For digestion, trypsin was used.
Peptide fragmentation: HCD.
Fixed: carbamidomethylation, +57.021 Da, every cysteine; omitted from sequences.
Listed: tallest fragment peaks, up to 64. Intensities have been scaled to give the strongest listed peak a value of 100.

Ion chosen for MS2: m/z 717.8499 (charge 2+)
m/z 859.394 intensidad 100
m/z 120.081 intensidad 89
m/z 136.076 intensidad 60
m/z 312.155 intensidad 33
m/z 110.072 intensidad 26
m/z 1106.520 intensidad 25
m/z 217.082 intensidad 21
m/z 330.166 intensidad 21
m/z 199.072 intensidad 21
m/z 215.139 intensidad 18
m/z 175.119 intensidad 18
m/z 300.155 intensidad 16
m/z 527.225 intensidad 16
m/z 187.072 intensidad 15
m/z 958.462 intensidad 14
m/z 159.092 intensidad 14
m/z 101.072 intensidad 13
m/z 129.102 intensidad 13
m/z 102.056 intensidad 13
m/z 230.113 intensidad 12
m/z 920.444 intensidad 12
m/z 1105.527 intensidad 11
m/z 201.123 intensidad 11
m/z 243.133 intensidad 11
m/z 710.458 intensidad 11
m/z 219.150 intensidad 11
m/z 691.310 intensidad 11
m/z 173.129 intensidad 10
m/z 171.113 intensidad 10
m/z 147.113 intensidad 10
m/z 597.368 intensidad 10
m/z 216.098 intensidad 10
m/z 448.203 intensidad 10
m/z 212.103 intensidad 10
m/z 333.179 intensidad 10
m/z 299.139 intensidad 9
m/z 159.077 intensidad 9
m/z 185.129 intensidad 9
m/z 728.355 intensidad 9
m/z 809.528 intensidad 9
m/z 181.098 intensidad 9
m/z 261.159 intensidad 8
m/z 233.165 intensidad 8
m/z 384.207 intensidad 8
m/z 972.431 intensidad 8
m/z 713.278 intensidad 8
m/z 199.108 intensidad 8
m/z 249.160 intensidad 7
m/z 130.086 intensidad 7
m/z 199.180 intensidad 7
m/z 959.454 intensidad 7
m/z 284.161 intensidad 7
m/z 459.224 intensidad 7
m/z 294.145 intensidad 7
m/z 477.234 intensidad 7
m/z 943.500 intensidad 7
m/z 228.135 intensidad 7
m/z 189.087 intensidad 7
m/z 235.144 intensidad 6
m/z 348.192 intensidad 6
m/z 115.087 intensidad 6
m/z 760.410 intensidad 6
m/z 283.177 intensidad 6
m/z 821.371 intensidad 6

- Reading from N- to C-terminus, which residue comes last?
  It is lysine (K).

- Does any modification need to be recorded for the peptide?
  No, there is none to report.

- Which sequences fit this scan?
  ESIFVPAGWDGEK - very strong

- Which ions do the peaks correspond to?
  - 102.056: a1
- 120.081: imm. F
- 129.102: y1-H2O
- 130.086: y1-NH3
- 147.113: y1
- 159.077: internal-GE-CO
- 159.092: imm. W
- 173.129: internal-SI-CO
- 187.072: internal-GE
- 189.087: a2
- 199.072: b2-H2O
- 201.123: internal-SI
- 217.082: b2
- 233.165: internal-IF-CO
- 261.159: internal-IF
- 312.155: b3-H2O
- 330.166: b3
- 333.179: y3
- 348.192: internal-SIF
- 448.203: y4
- 459.224: b4-H2O
- 477.234: b4
- 527.225: internal-PAGWD
- 691.310: y6
- 859.394: y8
- 958.462: y9
- 1105.527: y10

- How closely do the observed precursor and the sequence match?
  That is an error of +1.8 ppm, since the calculated m/z is 717.8486.